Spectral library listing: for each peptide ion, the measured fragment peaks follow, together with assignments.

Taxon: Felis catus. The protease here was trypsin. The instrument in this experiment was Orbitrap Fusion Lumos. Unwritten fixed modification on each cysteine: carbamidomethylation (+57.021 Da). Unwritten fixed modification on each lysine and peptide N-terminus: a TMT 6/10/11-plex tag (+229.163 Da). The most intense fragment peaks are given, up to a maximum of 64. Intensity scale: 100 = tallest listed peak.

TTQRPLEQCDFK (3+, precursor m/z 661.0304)
173.150 / 6,
178.212 / 8,
183.150 / 7,
186.153 / 5,
230.171 / 48 <whole tag>,
268.141 / 5,
303.224 / 7 <a1>,
331.219 / 12 <b1>,
340.188 / 6 <internal-PLE>,
358.717 / 11 <b4^2>,
368.229 / 5,
376.277 / 21 <y1>,
398.731 / 12 <b5-NH3^2>,
432.267 / 10 <b2>,
449.789 / 5,
514.311 / 11,
523.346 / 56 <y2>,
528.308 / 8 <b7^2>,
560.326 / 11 <b3>,
577.352 / 8,
625.367 / 5,
625.702 / 17,
638.372 / 15 <y3>,
646.686 / 19,
655.357 / 15 <prec-NH3^3>,
671.405 / 7,
674.404 / 10,
693.872 / 5,
694.374 / 6,
699.400 / 37 <b4-NH3>,
716.426 / 5 <b4>,
729.865 / 33 <b10^2>,
730.367 / 55 <b10^2+i>,
798.403 / 19 <y4>,
803.901 / 6,
812.408 / 7,
812.906 / 14,
826.429 / 12,
876.452 / 8,
876.954 / 25,
891.960 / 6,
903.464 / 5,
903.961 / 11,
905.465 / 20,
909.435 / 10 <y5-NH3>,
909.537 / 9 <b6-NH3>,
911.971 / 7,
912.472 / 50,
913.977 / 100,
926.462 / 13 <y5>,
1038.580 / 7 <b7-NH3>,
1055.504 / 8 <y6>,
1265.637 / 9 <y8>,
1266.644 / 13 <y8+i>,
1302.595 / 5,
1303.604 / 6,
1304.608 / 11,
1459.727 / 8,
1597.782 / 5,
1665.807 / 6,
1667.809 / 7,
1670.828 / 7,
1671.827 / 18,
1673.821 / 7
P(correct): 90%

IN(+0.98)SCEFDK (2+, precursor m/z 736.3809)
110.071 / 10,
120.081 / 4 <imm. F>,
141.102 / 89,
175.119 / 8,
175.156 / 6,
178.208 / 28,
188.160 / 6,
230.170 / 100 <whole tag>,
243.146 / 6,
248.181 / 8,
260.172 / 7,
297.157 / 5,
315.259 / 13 <a1>,
343.255 / 13 <b1>,
376.276 / 80 <y1>,
390.201 / 8,
416.262 / 4,
458.241 / 4,
458.282 / 28 <b2>,
489.361 / 22,
491.249 / 7,
491.303 / 8 <y2>,
499.300 / 6,
501.281 / 4,
519.244 / 15,
529.273 / 5,
536.272 / 8,
545.314 / 4 <b3>,
588.285 / 10,
589.286 / 24,
602.446 / 14,
607.294 / 4,
638.373 / 7 <y3>,
642.358 / 6,
649.395 / 4,
676.923 / 4,
677.349 / 4 <a4>,
705.344 / 7 <b4>,
708.351 / 10,
709.319 / 7,
727.377 / 9 <prec-H2O^2>,
731.487 / 30,
806.393 / 6 <a5>,
830.555 / 23,
834.389 / 12 <b5>,
836.386 / 8,
927.447 / 5 <y5>,
935.449 / 6,
943.639 / 13,
981.462 / 6 <b6>,
982.453 / 11,
1014.476 / 13 <y6>,
1014.675 / 7,
1096.482 / 19 <b7>,
1101.707 / 22,
1114.495 / 9,
1129.506 / 14 <y7>,
1208.550 / 14,
1229.765 / 11,
1242.601 / 5,
1297.615 / 4,
1313.628 / 9,
1314.629 / 27,
1317.636 / 13
P(correct): 99%

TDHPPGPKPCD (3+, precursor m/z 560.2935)
110.071 / 11 <imm. H>,
155.082 / 3 <internal-PG>,
178.212 / 4,
195.113 / 2 <internal-PP>,
230.096 / 4 <internal-PC-CO>,
230.170 / 20 <whole tag>,
248.181 / 4,
252.134 / 5 <internal-PPG>,
258.091 / 7 <internal-PC>,
278.158 / 12,
291.202 / 2,
292.156 / 13 <b3^2>,
294.076 / 8 <y2>,
305.200 / 4,
313.244 / 3,
331.218 / 5 <b1>,
339.729 / 5,
340.683 / 4 <b4^2>,
348.245 / 3,
353.727 / 8,
366.213 / 3,
374.261 / 3,
375.211 / 2,
376.276 / 3,
386.261 / 12,
391.129 / 26 <y3>,
402.219 / 2,
417.720 / 5 <b6^2>,
423.224 / 4 <y5^2>,
427.323 / 2 <internal-PK-CO>,
430.253 / 4,
442.747 / 2,
445.242 / 2,
446.245 / 100 <b2>,
451.734 / 4 <y6^2>,
455.318 / 8 <internal-PK>,
473.330 / 2,
482.269 / 2,
491.273 / 3,
500.261 / 40 <y7^2>,
505.253 / 2,
512.340 / 17 <internal-GPK>,
539.315 / 3,
548.788 / 74 <y8^2>,
554.292 / 2 <prec-H2O^3>,
555.309 / 39 <a3>,
565.294 / 5 <b3-H2O>,
581.398 / 6,
582.300 / 2,
583.304 / 92 <b3>,
609.393 / 24 <internal-PGPK>,
630.877 / 3,
644.876 / 5 <b8^2>,
706.446 / 4 <internal-PPGPK>,
748.387 / 5 <y4>,
761.374 / 2,
762.377 / 2,
845.439 / 14 <y5>,
884.483 / 3,
902.461 / 22 <y6>,
938.446 / 2,
941.450 / 4,
999.513 / 31 <y7>,
1096.565 / 5 <y8>
P(correct): 99%

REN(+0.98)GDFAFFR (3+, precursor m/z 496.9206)
102.055 / 4 <imm. E>,
110.071 / 8,
112.087 / 5 <imm. R-NH3>,
120.081 / 100 <imm. F>,
136.076 / 7,
158.092 / 11 <y1-NH3>,
175.119 / 32 <y1>,
178.208 / 28,
178.218 / 6,
190.097 / 10,
191.118 / 5 <internal-FA-CO>,
193.639 / 6 <b1^2>,
219.113 / 6 <internal-FA>,
230.170 / 17 <whole tag>,
244.163 / 22,
258.161 / 6 <b2^2>,
266.675 / 4,
279.682 / 22,
305.161 / 20 <y2-NH3>,
315.675 / 54 <b3^2>,
320.125 / 3 <internal-GDF>,
322.188 / 9 <y2>,
344.186 / 6 <b4^2>,
352.171 / 4,
352.700 / 6,
353.191 / 10,
365.707 / 23,
366.183 / 5 <internal-FAF>,
369.245 / 7,
376.276 / 6,
383.795 / 3,
401.699 / 91 <b5^2>,
430.290 / 4,
452.229 / 7 <y3-NH3>,
461.237 / 7,
469.257 / 23 <y3>,
470.295 / 3,
475.232 / 19 <b6^2>,
510.753 / 38 <b7^2>,
540.294 / 31 <y4>,
570.289 / 11,
582.326 / 5,
584.286 / 9 <b8^2>,
590.315 / 5,
608.326 / 12,
613.316 / 11 <b3-NH3>,
645.266 / 5,
666.313 / 6,
666.816 / 8,
670.339 / 13 <b4-NH3>,
687.363 / 42 <b4>,
721.408 / 8,
754.153 / 4,
767.353 / 4,
785.364 / 37 <b5-NH3>,
802.391 / 14 <b5>,
835.528 / 4,
859.411 / 28 <y7>,
949.459 / 4 <b6>,
992.503 / 9 <a7>,
1020.497 / 10 <b7>,
1103.487 / 4 <y9>,
1139.561 / 4,
1408.723 / 4
P(correct): 99%

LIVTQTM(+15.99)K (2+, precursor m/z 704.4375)
173.150 / 1,
175.157 / 1,
178.213 / 3,
186.153 / 1,
188.160 / 2,
230.170 / 34 <whole tag>,
248.181 / 1,
273.213 / 3,
301.244 / 2,
315.260 / 12 <a1>,
342.271 / 1,
343.255 / 28 <b1>,
376.276 / 8 <y1>,
389.308 / 4,
428.344 / 7 <a2>,
433.298 / 8,
456.339 / 25 <b2>,
459.314 / 6 <y2-CH4SO>,
517.319 / 1,
523.312 / 1 <y2>,
527.413 / 3 <a3>,
555.408 / 16 <b3>,
560.361 / 9 <y3-CH4SO>,
624.360 / 2 <y3>,
628.460 / 2 <a4>,
638.444 / 2 <b4-H2O>,
650.425 / 3,
656.455 / 8 <b4>,
663.433 / 3,
663.923 / 1,
671.392 / 2,
672.438 / 100 <prec-CH4SO^2>,
673.482 / 2,
688.419 / 6 <y4-CH4SO>,
696.925 / 4,
699.498 / 6,
756.520 / 2 <a5>,
766.505 / 2 <b5-H2O>,
784.514 / 6 <b5>,
789.468 / 19 <y5-CH4SO>,
801.542 / 2,
841.546 / 1,
844.507 / 1,
853.465 / 2 <y5>,
857.565 / 2 <a6>,
885.561 / 5 <b6>,
888.536 / 14 <y6-CH4SO>,
952.533 / 2 <y6>,
968.602 / 2 <b7-CH4SO>,
986.609 / 2,
1001.620 / 11 <y7-CH4SO>,
1029.614 / 3,
1065.618 / 2 <y7>,
1114.702 / 5,
1169.725 / 1,
1171.724 / 1,
1178.699 / 1,
1185.740 / 6,
1186.742 / 12,
1189.747 / 7,
1250.734 / 1
P(correct): 99%